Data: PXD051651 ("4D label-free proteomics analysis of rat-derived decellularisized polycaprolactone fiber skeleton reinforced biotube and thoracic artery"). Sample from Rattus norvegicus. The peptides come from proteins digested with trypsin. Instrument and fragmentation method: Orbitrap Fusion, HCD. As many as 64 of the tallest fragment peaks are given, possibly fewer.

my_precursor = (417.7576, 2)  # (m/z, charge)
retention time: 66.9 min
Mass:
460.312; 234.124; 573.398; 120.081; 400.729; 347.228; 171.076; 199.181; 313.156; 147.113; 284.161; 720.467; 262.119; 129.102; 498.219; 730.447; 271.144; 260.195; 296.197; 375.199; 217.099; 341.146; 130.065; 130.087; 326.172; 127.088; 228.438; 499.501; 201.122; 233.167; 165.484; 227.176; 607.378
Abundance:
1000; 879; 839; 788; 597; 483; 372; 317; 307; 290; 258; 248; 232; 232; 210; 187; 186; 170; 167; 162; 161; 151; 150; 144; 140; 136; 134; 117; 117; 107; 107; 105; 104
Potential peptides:
  NFLLSLK (confident)
Mods: none | Order taken from the database: none
Explained peaks:
| m/z | ion |
|---|---|
| 460.312 | y4 |
| 234.124 | a2 |
| 573.398 | y5 |
| 120.081 | immonium F |
| 347.228 | y3 |
| 199.181 | internal-LL-CO |
| 147.113 | y1 |
| 720.467 | y6 |
| 262.119 | b2 |
| 129.102 | y1-H2O |
| 260.195 | y2 |
| 375.199 | b3 |
| 130.087 | y1-NH3 |
| 201.122 | internal-LS |
| 227.176 | internal-LL |